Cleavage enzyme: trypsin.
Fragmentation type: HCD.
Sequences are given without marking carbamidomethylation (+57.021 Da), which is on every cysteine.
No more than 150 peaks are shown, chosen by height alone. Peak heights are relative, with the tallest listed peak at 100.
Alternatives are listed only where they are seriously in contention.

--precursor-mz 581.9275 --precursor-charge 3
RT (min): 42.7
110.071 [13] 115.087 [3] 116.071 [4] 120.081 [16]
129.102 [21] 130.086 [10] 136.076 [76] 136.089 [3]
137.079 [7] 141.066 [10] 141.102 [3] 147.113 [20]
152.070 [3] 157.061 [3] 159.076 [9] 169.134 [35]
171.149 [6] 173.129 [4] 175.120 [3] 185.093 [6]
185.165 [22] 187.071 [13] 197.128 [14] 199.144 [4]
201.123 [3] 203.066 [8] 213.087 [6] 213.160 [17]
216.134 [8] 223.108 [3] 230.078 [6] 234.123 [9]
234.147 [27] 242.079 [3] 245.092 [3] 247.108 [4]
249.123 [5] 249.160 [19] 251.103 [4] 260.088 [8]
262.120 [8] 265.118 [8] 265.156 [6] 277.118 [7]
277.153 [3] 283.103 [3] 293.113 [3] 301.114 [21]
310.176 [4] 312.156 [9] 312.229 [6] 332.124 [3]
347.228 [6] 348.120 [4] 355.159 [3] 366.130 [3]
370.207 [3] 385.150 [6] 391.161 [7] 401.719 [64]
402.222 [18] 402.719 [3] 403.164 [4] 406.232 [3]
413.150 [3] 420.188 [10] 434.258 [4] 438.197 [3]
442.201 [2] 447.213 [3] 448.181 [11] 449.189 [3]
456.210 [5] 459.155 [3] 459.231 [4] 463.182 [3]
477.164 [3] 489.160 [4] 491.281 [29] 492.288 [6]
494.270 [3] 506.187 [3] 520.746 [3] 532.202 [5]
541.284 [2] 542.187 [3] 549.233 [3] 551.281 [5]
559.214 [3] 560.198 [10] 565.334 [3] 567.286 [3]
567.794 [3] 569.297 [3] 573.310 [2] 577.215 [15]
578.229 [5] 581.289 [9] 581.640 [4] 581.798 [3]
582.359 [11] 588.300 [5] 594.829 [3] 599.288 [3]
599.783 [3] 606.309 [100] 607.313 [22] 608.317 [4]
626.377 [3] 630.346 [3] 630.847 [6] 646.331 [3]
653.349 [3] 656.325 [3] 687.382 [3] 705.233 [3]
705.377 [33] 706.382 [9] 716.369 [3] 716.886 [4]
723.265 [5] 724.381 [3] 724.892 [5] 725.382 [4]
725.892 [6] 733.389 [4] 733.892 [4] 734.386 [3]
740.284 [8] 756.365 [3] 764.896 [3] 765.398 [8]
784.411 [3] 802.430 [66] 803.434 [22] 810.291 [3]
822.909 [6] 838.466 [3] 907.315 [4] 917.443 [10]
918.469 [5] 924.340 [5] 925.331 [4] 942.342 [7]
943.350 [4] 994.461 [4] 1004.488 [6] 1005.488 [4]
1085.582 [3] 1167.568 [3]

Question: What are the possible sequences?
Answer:
#1 ADNFEYSDPVDGSISK - 99%

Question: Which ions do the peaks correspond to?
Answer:
120.081	imm. F
129.102	y1-H2O
130.086	y1-NH3
136.076	imm. Y
137.079	imm. Y iso1
147.113	y1
159.076	a2
169.134	internal-PV-CO
173.129	internal-SI-CO
185.093	internal-DP-CO
187.071	b2
197.128	internal-PV
201.123	internal-SI
203.066	internal-SD
213.087	internal-DP
216.134	y2-H2O
223.108	internal-YS-CO
230.078	internal-DN
234.123	internal-NF-CO
234.147	y2
242.079	internal-DGS-H2O
249.123	internal-FE-CO
251.103	internal-YS
260.088	internal-DGS
262.120	internal-NF
265.118	internal-EY-CO
277.118	internal-FE
283.103	b3-H2O
293.113	internal-EY
301.114	b3
312.156	internal-DPV
347.228	y3
348.120	internal-YSD-H2O
366.130	internal-YSD
391.161	internal-NFE
401.719	y8²⁺
402.222	y8²⁺ iso1
420.188	a4
434.258	y4
448.181	b4
456.210	internal-PVDGS
459.231	y9²⁺
463.182	internal-YSDP
491.281	y5
492.288	y5 iso1
506.187	internal-DNFE
559.214	b5-H2O
560.198	b5-NH3
588.300	y6-H2O
606.309	y6
607.313	y6 iso1
608.317	y6 iso2
705.377	y7
706.382	y7 iso1
723.265	b6-NH3
740.284	b6
784.411	y8-H2O
802.430	y8
803.434	y8 iso1
810.291	b7-NH3
924.340	b8-H2O
925.331	b8-NH3
942.342	b8
943.350	b8 iso1
1004.488	y10
1005.488	y10 iso1

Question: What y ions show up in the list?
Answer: y1, y2, y3, y4, y5, y6, y7, y8, y9 and y10.

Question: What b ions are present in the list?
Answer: b2, b3, b4, b6 and b8.

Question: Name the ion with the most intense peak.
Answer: It is y6 at m/z 606.309: the last 6 residues (DGSISK), charge 1+.

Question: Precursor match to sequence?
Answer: theoretical_mz=581.9285; error=-1.6 ppm.